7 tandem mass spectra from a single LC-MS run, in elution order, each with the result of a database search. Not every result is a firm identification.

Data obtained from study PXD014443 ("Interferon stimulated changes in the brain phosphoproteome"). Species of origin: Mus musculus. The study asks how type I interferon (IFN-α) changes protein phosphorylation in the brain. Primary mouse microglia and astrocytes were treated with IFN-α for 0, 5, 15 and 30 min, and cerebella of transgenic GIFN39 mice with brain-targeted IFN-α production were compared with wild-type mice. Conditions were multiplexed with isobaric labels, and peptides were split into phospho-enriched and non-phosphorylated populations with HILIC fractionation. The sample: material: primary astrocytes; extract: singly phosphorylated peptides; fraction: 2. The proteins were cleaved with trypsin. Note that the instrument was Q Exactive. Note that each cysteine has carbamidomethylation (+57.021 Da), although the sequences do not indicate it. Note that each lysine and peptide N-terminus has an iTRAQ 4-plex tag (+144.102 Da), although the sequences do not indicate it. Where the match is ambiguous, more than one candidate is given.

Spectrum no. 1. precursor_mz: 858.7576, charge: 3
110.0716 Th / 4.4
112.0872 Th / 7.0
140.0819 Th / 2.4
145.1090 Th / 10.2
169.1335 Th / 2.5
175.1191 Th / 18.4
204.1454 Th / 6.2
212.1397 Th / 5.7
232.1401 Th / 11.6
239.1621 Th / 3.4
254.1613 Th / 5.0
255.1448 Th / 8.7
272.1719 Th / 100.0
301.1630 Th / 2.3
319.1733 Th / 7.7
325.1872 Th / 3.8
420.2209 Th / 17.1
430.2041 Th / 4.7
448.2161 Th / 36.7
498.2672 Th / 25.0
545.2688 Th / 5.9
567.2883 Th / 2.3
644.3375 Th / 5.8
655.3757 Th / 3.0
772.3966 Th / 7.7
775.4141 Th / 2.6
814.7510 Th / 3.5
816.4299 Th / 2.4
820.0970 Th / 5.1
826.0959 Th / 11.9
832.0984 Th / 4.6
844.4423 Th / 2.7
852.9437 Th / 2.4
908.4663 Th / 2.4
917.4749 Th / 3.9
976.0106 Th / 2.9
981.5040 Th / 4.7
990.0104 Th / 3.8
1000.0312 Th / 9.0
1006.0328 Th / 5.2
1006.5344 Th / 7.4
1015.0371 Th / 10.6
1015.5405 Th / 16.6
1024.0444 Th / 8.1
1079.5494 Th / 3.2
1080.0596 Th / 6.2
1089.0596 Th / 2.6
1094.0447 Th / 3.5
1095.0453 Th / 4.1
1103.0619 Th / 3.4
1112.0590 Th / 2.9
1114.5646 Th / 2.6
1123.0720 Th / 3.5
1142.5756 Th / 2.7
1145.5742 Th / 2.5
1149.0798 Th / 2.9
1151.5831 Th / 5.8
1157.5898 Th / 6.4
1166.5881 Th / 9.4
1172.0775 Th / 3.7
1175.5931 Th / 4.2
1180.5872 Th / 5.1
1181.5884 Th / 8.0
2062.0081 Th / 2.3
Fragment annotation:
m/z 110.0716: imm(H)
m/z 112.0872: imm(R-NH3)
m/z 145.1090: whole tag
m/z 175.1191: y_1
m/z 204.1454: a_1
m/z 232.1401: b_1
m/z 254.1613: y_2-H2O
m/z 255.1448: y_2-NH3
m/z 272.1719: y_2
m/z 301.1630: b_2-H2O
m/z 319.1733: b_2
m/z 325.1872: internal PVQ
m/z 420.2209: a_3
m/z 430.2041: b_3-H2O
m/z 448.2161: b_3
m/z 498.2672: y_4
m/z 545.2688: b_4
m/z 567.2883: y_5-H3PO4
m/z 644.3375: b_5
m/z 655.3757: y_10-H3PO4^2
m/z 772.3966: b_6
m/z 826.0959: prec-H3PO4^3
m/z 852.9437: y_13-H3PO4^2
m/z 990.0104: b_15-H3PO4^2
m/z 1015.0371: y_16-H3PO4^2
m/z 1015.5405: y_16-H3PO4^2 isotope
m/z 1103.0619: b_17-H3PO4^2
m/z 1123.0720: y_18-H3PO4^2
m/z 1151.5831: b_18-H3PO4^2
m/z 1180.5872: y_8
Sequences that fit:
* SSEPVQHEENIRKSS[Phospho]PEPR	95%
Modifications: phosphorylation on S15; Chemical formula: C99[13C]6H173N32[15N]2O39P; Bond coverage: 10 of 18; Protein: Tight junction protein 2 (Tjp2, Q9Z0U1); Protein positions: 934-952; Order not fixed by the main ion series: H7-I11, R12-S15, P16-E17

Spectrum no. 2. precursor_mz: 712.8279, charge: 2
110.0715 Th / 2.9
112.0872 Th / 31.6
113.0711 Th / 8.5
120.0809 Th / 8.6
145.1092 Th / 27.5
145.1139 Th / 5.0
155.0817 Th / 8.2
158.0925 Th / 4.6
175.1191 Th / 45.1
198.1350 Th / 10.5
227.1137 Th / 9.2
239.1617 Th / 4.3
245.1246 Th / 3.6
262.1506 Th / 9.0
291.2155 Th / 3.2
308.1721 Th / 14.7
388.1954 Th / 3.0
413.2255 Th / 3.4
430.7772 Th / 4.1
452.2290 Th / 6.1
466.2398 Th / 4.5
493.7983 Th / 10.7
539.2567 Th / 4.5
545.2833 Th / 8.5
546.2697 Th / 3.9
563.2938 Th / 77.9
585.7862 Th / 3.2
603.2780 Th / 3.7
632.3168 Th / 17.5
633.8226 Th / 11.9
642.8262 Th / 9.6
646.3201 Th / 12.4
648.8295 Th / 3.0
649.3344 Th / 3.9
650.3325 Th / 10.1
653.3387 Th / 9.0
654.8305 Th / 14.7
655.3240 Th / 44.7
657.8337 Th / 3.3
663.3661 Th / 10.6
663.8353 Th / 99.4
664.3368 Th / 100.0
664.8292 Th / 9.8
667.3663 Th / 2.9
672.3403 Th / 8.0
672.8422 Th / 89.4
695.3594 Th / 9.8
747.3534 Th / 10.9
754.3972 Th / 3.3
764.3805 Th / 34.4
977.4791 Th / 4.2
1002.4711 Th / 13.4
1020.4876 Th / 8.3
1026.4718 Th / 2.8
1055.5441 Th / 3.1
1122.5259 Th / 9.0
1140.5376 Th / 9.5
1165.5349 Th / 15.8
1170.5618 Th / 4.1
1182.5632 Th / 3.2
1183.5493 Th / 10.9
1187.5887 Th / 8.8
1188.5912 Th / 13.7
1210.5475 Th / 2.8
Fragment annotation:
m/z 112.0872: imm(R-NH3)
m/z 120.0809: imm(F)
m/z 145.1092: whole tag
m/z 158.0925: y_1-NH3
m/z 175.1191: y_1
m/z 245.1246: y_2-NH3
m/z 262.1506: y_2
m/z 308.1721: b_1
m/z 388.1954: internal SGSR
m/z 452.2290: b_3
m/z 466.2398: y_4
m/z 539.2567: b_4
m/z 545.2833: y_5-H2O
m/z 546.2697: y_5-NH3
m/z 563.2938: y_5
m/z 632.3168: y_6-H3PO4
m/z 663.8353: prec-H3PO4^2
m/z 664.3368: prec-H3PO4^2 isotope
m/z 667.3663: a_5
m/z 695.3594: b_5
m/z 764.3805: b_6-H3PO4
Sequences that fit:
* YSGSRS[Phospho]PGFSR	99%
Modifications: phosphorylation on S6; Chemical formula: C55[13C]3H90N18[15N]O21P; Bond coverage: 8 of 10; Protein: Serine/threonine-protein kinase DCLK2 (Dclk2, Q6PGN3); Protein positions: 302-312; Order not fixed by the main ion series: S2-G3, G8-F9

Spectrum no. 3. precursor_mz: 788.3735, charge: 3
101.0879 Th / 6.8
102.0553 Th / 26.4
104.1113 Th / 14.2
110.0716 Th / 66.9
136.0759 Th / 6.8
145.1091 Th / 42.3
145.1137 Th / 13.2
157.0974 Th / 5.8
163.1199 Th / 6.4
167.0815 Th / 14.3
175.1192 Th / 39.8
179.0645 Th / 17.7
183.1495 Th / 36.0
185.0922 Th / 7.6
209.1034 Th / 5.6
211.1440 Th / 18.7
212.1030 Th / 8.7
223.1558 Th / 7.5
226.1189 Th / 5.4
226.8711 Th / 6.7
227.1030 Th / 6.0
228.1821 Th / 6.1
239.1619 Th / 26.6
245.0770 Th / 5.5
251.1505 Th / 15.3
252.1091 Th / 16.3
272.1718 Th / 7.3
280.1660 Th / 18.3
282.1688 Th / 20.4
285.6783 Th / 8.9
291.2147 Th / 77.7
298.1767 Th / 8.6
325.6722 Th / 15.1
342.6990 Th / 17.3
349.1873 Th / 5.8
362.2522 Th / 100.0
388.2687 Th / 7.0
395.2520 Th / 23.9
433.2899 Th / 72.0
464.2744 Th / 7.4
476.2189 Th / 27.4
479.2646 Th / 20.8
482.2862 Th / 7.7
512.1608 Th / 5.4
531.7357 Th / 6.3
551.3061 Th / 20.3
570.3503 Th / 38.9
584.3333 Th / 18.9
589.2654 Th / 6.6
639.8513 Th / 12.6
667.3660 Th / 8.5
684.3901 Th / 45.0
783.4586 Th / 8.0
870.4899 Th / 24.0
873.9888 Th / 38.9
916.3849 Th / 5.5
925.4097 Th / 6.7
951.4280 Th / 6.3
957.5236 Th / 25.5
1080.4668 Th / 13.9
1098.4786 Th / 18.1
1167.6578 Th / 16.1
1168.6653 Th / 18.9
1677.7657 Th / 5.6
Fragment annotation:
m/z 102.0553: imm(E)
m/z 110.0716: imm(H)
m/z 145.1091: whole tag
m/z 183.1495: internal PL-CO
m/z 209.1034: internal HA
m/z 211.1440: internal PL
m/z 227.1030: internal EP
m/z 245.0770: internal DE
m/z 252.1091: internal NH
m/z 280.1660: internal PLS-H2O
m/z 282.1688: b_1
m/z 285.6783: y_4^2
m/z 291.2147: y_1
m/z 298.1767: internal PLS
m/z 342.6990: y_5^2
m/z 362.2522: y_2
m/z 395.2520: b_2
m/z 433.2899: y_3
m/z 464.2744: b_3-H2O
m/z 479.2646: y_8^2
m/z 482.2862: b_3
m/z 551.3061: b_4-H3PO4
m/z 570.3503: y_4
m/z 584.3333: y_10^2
m/z 639.8513: y_11-H2O^2
m/z 667.3660: y_5-NH3
m/z 684.3901: y_5
m/z 783.4586: y_6
m/z 870.4899: y_7
m/z 957.5236: y_8
m/z 1098.4786: b_9-H3PO4
m/z 1167.6578: y_10
m/z 1168.6653: y_10 isotope
Sequences that fit:
* HLSS[Phospho]TSDDEPLSSVNHAAK	50%
* HLSSTS[Phospho]DDEPLSSVNHAAK	25%
* HLSST[Phospho]SDDEPLSSVNHAAK	20%
Protein: Cap-specific mRNA (nucleoside-2'-O-)-methyltransferase 1 (Cmtr1, Q9DBC3); Protein positions: 25-43

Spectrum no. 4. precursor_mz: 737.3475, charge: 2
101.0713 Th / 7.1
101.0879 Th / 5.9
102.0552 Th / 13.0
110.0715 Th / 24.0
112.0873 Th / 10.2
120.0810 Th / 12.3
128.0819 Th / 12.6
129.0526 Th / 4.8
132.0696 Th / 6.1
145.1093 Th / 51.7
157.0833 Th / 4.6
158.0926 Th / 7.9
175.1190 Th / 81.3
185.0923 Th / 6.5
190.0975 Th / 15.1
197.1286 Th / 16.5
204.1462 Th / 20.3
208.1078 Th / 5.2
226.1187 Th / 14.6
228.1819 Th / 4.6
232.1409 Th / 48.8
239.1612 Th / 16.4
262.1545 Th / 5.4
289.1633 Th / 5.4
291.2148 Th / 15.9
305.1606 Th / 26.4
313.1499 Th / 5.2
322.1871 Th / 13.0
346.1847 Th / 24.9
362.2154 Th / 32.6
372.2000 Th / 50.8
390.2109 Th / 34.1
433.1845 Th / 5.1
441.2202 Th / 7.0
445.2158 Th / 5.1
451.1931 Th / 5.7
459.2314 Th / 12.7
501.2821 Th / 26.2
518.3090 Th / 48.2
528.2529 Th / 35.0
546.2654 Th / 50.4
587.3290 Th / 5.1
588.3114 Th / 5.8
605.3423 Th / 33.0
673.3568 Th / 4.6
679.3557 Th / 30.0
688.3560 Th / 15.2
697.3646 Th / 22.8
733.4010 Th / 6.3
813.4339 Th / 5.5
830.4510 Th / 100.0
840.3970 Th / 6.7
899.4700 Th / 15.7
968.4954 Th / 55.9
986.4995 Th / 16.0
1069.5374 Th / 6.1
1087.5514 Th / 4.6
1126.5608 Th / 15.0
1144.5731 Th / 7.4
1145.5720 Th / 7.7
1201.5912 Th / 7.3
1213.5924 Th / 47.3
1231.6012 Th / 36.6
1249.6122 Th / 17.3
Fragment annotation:
m/z 101.0713: imm(Q)
m/z 112.0873: imm(R-NH3)
m/z 120.0810: imm(F)
m/z 145.1093: whole tag
m/z 158.0926: y_1-NH3
m/z 175.1190: y_1
m/z 185.0923: internal SP
m/z 197.1286: internal PV
m/z 204.1462: a_1
m/z 226.1187: internal PQ
m/z 232.1409: b_1
m/z 289.1633: b_2
m/z 305.1606: y_2-NH3
m/z 313.1499: internal PQS
m/z 322.1871: y_2
m/z 362.2154: a_3
m/z 372.2000: b_3-H2O
m/z 390.2109: b_3
m/z 459.2314: b_4-H2O
m/z 501.2821: y_4-NH3
m/z 518.3090: y_4
m/z 546.2654: b_5-H3PO4
m/z 587.3290: y_5-H2O
m/z 588.3114: y_5-NH3
m/z 605.3423: y_5
m/z 688.3560: prec-H3PO4^2
m/z 733.4010: y_6
m/z 813.4339: y_7-NH3
m/z 830.4510: y_7
m/z 899.4700: y_8-H3PO4
m/z 986.4995: y_9-H3PO4
m/z 1087.5514: y_10-H3PO4
m/z 1144.5731: y_11-H3PO4
m/z 1145.5720: y_11-H3PO4 isotope
m/z 1201.5912: b_11-H3PO4
Sequences that fit:
* SGTSS[Phospho]PQSPVFR	90%
* SGTS[Phospho]SPQSPVFR	5%
Modifications: phosphorylation on S5; Chemical formula: C57[13C]3H97N17[15N]O23P; Bond coverage: 9 of 11; Protein: Actin filament-associated protein 1 (Afap1, Q80YS6); Protein positions: 662-673; Order not fixed by the main ion series: S4-S5, P9-V10

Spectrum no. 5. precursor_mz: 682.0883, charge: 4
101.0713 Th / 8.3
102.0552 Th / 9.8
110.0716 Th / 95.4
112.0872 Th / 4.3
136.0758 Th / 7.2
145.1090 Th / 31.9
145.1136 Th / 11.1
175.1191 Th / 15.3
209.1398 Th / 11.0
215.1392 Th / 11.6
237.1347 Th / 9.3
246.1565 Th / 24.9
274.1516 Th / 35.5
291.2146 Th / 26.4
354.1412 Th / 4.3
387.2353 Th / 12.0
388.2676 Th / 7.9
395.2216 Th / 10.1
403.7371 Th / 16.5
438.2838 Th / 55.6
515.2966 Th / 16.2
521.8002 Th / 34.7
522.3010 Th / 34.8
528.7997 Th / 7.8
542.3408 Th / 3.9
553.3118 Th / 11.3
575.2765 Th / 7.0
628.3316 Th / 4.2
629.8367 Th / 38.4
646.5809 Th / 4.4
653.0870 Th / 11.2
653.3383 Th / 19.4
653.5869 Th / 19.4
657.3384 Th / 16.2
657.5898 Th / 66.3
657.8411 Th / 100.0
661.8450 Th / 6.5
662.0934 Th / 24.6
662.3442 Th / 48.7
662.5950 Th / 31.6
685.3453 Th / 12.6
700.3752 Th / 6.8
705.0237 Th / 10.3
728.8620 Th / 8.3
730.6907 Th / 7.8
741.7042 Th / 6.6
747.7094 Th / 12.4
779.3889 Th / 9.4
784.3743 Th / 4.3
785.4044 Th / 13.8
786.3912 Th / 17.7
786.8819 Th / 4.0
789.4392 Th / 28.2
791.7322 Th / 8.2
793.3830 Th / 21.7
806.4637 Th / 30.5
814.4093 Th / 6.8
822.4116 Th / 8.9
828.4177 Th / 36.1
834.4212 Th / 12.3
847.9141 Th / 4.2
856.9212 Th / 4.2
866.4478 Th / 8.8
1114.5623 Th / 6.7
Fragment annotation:
m/z 101.0713: imm(Q)
m/z 102.0552: imm(E)
m/z 110.0716: imm(H)
m/z 112.0872: imm(R-NH3)
m/z 145.1090: whole tag
m/z 209.1398: internal HV-CO
m/z 215.1392: internal TL
m/z 237.1347: internal HV
m/z 246.1565: a_1
m/z 274.1516: b_1
m/z 291.2146: y_1
m/z 354.1412: internal SEH
m/z 387.2353: b_2
m/z 395.2216: y_5-NH3^2
m/z 403.7371: y_5^2
m/z 438.2838: y_2
m/z 515.2966: b_3
m/z 521.8002: y_7^2
m/z 522.3010: y_7^2 isotope
m/z 528.7997: b_8^2
m/z 553.3118: y_3
m/z 629.8367: y_9^2
m/z 657.5898: prec-H3PO4^4
m/z 657.8411: prec-H3PO4^4 isotope
m/z 685.3453: b_11-H3PO4^2
m/z 728.8620: b_12-H3PO4^2
m/z 789.4392: y_5-NH3
m/z 793.3830: b_13-H3PO4^2
m/z 806.4637: y_5
Sequences that fit:
* EIQNGTLRES[Phospho]DSEHVPRDFK	85%
* EIQNGT[Phospho]LRESDSEHVPRDFK	10%
Modifications: phosphorylation on S10; Chemical formula: C107[13C]6H182N33[15N]2O41P; Bond coverage: 10 of 19; Protein: Kinectin (Ktn1, Q61595); Protein positions: 66-85; Order not fixed by the main ion series: N4-R8, E9-D11, S12-E13, H14-V15, P16-R17

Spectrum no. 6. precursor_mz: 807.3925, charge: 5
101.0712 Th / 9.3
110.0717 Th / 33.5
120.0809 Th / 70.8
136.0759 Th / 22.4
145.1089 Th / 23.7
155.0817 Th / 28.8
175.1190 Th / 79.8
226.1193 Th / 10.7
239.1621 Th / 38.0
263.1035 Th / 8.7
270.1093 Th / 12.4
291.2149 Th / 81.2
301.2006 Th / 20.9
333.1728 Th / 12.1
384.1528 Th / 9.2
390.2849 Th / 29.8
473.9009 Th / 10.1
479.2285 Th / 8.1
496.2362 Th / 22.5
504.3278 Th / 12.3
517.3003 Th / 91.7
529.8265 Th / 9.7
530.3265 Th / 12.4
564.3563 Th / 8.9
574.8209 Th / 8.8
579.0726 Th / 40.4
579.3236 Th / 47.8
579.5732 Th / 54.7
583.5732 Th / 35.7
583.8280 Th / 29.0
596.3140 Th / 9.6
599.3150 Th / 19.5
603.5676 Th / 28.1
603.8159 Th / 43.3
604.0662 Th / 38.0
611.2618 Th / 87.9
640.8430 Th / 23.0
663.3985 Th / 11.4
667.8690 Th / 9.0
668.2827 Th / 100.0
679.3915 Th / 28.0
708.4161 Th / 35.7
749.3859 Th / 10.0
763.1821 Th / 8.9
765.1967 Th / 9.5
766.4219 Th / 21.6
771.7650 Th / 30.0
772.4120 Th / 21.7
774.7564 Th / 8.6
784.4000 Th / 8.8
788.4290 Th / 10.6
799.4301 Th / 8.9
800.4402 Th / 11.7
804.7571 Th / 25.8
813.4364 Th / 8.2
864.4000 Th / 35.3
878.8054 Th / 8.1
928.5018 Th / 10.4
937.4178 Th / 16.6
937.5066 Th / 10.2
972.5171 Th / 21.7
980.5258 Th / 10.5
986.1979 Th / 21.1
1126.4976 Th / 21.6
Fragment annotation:
m/z 120.0809: imm(F)
m/z 136.0759: imm(Y)
m/z 145.1089: whole tag
m/z 175.1190: y_1
m/z 226.1193: internal PAG
m/z 270.1093: internal DGP
m/z 333.1728: b_2
m/z 496.2362: b_3
m/z 517.3003: y_9^2
m/z 611.2618: b_4
m/z 668.2827: b_5
m/z 679.3915: y_6
m/z 864.4000: b_7
m/z 972.5171: y_20-H3PO4^2
m/z 1126.4976: b_9
Sequences that fit:
* GMYDGPVFDLTTT[Phospho]PKGGTPAGSTRGS[Phospho]PTRPNPPVR	30%
* GMYDGPVFDLT[Phospho]TTPKGGTPAGSTRGS[Phospho]PTRPNPPVR	10%
* GMYDGPVFDLTTT[Phospho]PKGGT[Phospho]PAGSTRGSPTRPNPPVR	10%
* GMYDGPVFDLTT[Phospho]TPKGGTPAGSTRGS[Phospho]PTRPNPPVR	5%
* anything else	45%

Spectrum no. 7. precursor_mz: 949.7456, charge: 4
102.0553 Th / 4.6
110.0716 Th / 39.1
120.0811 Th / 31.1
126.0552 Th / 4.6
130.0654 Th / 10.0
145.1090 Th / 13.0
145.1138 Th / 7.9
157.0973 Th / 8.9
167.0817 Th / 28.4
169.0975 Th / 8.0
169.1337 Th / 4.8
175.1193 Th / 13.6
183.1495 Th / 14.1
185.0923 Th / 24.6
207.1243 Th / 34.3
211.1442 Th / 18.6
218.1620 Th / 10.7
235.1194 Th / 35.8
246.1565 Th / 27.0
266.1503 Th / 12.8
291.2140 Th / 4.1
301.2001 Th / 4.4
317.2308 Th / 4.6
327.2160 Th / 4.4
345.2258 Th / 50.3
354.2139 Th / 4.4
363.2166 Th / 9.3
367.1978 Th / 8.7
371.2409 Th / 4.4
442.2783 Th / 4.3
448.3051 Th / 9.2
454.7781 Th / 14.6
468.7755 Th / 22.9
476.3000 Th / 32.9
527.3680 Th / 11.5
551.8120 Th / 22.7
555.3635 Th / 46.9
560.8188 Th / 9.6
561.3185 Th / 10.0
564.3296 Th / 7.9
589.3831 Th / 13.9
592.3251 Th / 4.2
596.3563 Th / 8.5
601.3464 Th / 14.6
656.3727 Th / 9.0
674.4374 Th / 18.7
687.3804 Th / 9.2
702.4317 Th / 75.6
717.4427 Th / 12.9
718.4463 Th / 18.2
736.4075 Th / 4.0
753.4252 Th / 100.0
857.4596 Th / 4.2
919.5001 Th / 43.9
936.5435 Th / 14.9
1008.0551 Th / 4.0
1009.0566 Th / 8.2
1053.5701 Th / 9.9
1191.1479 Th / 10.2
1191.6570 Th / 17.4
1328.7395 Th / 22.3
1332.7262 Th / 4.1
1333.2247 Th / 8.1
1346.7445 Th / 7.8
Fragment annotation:
m/z 102.0553: imm(E)
m/z 110.0716: imm(H)
m/z 120.0811: imm(F)
m/z 145.1090: whole tag
m/z 157.0973: internal PS-CO
m/z 167.0817: internal PS-H2O
m/z 169.0975: internal PA
m/z 175.1193: y_1
m/z 183.1495: internal PL-CO
m/z 185.0923: internal PS
m/z 207.1243: internal PH-CO
m/z 211.1442: internal PL
m/z 218.1620: a_1
m/z 235.1194: internal PH
m/z 246.1565: b_1
m/z 317.2308: a_2
m/z 327.2160: b_2-H2O
m/z 345.2258: b_2
m/z 354.2139: y_3-NH3
m/z 371.2409: y_3
m/z 442.2783: b_3
m/z 468.7755: b_7^2
m/z 527.3680: a_4
m/z 551.8120: b_9-H3PO4^2
m/z 555.3635: b_4
m/z 592.3251: internal PLFPH
m/z 601.3464: b_10-H3PO4^2
m/z 656.3727: y_6
m/z 674.4374: a_5
m/z 687.3804: internal PTESK
m/z 702.4317: b_5
m/z 753.4252: y_7
m/z 919.5001: y_9-H3PO4
m/z 936.5435: b_7
m/z 1008.0551: y_18-H3PO4^2
m/z 1328.7395: y_13-H3PO4
Sequences that fit:
* TVPLFPHPS[Phospho]VPSLSPTESKPALQPS[Phospho]PPTSPVR	80%
* TVPLFPHPSVPSLS[Phospho]PTESKPALQPS[Phospho]PPTSPVR	5%
* anything else	15%
Protein: Pleckstrin homology domain-containing family A member 7 (Plekha7, Q3UIL6); Protein positions: 840-871